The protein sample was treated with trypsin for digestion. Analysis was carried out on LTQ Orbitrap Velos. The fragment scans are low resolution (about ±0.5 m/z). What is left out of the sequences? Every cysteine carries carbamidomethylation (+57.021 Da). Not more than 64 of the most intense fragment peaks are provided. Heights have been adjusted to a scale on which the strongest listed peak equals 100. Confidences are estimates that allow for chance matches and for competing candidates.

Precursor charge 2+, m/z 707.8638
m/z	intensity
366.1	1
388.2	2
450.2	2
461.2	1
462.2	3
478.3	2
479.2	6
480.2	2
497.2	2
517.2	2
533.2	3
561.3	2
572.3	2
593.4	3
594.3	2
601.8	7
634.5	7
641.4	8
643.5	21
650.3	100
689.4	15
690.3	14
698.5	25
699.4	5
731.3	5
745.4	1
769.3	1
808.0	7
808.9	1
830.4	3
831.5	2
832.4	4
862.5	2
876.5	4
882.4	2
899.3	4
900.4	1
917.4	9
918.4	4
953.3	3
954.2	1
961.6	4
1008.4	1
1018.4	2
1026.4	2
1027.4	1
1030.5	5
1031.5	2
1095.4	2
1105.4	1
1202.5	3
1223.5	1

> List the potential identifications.
* DPPSWSVLAGHSR(+6.02), probability 0.99

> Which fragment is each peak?
* 388.2 = y3-NH3
* 462.2 = y4
* 533.2 = y5
* 601.8 = y11(2+)
* 650.3 = y12(2+)
* 698.5 = p-H2O(2+)
* 769.3 = b7
* 832.4 = y8
* 882.4 = b8
* 1202.5 = y11

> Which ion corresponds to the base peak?
Ion y12(2+) is the peak at m/z 650.3: the last 12 residues (PPSWSVLAGHSR), charge 2+.